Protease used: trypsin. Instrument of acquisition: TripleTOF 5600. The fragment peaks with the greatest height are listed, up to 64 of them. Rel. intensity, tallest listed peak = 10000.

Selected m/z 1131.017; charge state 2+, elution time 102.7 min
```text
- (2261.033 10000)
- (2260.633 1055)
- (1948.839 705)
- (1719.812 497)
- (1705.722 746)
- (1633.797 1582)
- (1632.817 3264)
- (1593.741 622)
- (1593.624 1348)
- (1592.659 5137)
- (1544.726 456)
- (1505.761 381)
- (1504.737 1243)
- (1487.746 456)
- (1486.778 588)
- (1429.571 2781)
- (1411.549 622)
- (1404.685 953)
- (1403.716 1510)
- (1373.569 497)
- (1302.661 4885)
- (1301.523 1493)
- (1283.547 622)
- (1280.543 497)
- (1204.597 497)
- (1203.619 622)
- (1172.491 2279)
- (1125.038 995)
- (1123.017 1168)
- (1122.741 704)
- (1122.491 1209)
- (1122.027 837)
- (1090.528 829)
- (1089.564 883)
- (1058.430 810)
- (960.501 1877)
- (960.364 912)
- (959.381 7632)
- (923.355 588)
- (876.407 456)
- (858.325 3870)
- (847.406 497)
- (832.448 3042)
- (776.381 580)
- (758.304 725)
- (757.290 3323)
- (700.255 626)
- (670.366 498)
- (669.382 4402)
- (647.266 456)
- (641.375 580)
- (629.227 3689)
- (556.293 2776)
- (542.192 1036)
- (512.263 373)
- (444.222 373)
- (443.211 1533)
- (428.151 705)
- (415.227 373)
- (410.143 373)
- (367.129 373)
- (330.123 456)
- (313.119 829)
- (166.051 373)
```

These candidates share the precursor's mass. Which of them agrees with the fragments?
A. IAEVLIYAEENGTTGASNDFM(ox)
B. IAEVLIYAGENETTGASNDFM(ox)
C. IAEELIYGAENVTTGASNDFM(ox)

C, IAEELIYGAENVTTGASNDFM(ox). Count of matched b and y ions: 14 for A, 14 for B and 26 for C.

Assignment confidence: 0.99
Peak labels: {"166.05": "y1", "313.12": "y2", "428.15": "y3", "542.19": "y4", "629.23": "y5", "700.26": "y6", "757.29": "y7", "858.33": "y8", "959.38": "y9", "1058.43": "y10", "1172.49": "y11", "1301.52": "y12", "1429.57": "y14", "1592.66": "y15", "1705.72": "y16", "443.21": "b4", "556.29": "b5", "669.38": "b6", "832.45": "b7", "960.50": "b9", "1089.56": "b10", "1302.66": "b12", "1403.72": "b13", "1504.74": "b14", "1632.82": "b16", "1719.81": "b17", "410.14": "y3-H2O", "1487.75": "b14-NH3", "1544.73": "b15-NH3", "1122.03": "p-H2O^2+", "1122.49": "p-NH3^2+", "2261.03": "p"}